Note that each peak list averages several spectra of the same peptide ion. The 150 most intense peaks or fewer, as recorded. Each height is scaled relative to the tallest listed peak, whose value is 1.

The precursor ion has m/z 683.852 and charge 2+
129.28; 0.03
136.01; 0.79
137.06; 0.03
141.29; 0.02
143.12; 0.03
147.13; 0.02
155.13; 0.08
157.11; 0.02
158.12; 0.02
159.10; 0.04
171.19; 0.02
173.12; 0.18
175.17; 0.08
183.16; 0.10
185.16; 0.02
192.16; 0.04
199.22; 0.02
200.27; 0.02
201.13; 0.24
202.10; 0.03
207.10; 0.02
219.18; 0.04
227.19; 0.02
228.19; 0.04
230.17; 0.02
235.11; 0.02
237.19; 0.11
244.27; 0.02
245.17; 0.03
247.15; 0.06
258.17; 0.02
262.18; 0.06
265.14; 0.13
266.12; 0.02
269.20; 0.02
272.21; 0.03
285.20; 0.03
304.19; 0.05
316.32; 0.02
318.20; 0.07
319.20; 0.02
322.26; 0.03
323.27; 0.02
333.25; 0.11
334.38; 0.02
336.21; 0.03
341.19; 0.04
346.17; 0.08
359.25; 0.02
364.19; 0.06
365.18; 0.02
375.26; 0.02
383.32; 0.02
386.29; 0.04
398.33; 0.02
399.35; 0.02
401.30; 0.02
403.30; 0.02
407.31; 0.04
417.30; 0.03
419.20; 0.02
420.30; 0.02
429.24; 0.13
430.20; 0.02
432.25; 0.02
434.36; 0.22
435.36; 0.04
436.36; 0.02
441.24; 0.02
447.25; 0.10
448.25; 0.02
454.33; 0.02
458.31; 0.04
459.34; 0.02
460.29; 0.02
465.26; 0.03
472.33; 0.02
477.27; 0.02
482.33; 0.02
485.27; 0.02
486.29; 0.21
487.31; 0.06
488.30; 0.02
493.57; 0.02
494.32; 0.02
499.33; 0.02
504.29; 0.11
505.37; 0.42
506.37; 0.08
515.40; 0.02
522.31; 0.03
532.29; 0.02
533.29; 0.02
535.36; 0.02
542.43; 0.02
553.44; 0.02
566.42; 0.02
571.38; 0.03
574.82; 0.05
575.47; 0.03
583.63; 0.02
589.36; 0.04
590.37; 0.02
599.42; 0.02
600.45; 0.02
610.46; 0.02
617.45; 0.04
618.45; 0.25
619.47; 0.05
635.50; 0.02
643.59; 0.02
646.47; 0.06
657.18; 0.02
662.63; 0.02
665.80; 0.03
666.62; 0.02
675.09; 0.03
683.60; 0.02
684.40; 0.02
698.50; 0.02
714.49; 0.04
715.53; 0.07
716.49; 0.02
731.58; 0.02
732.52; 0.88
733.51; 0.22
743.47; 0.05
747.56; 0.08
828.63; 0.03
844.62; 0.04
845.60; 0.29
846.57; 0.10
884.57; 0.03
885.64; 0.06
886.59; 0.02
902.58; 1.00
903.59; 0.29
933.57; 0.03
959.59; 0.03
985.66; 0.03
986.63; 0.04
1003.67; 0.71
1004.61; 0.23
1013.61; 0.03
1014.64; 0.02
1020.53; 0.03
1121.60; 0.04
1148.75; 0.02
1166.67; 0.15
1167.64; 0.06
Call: EAYTGINLATASR [0.99]
Molecular formula: C58H95N17O21 | Backbone bonds with an ion: 11 of 12 | Order not shown by the fragments: E1-A2
Assigned peaks: Imm-Y = 136.01; a2 = 173.12; y1 = 175.17; b2-H2O = 183.16; b2 = 201.13; y2-H2O = 244.27; y2-NH3 = 245.17; y2 = 262.18; y3 = 333.25; a3 = 336.21; b3-H2O = 346.17; b3 = 364.19; b3 isotope = 365.18; y4-NH3 = 417.30; y4 = 434.36; y4 isotope = 435.36; b4-H2O = 447.25; b4-H2O isotope = 448.25; b4 = 465.26; b5-H2O = 504.29; y5 = 505.37; y5 isotope = 506.37; b5 = 522.31; b6-H2O = 617.45; y6 = 618.45; y7-H2O = 714.49; y7 = 732.52; y7 isotope = 733.51; y8 = 845.60; y8 isotope = 846.57; y9-H2O = 884.57; y9 = 902.58; y9 isotope = 903.59; b9 = 933.57; y10-H2O = 985.66; y10-NH3 = 986.63; y10 = 1003.67; y10 isotope = 1004.61; y11 = 1166.67; y11 isotope = 1167.64

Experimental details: The biological source of the sample is Zea mays. The peptide ions were fragmented by HCD. Fragments were measured at unit resolution, so match them within 0.5 m/z.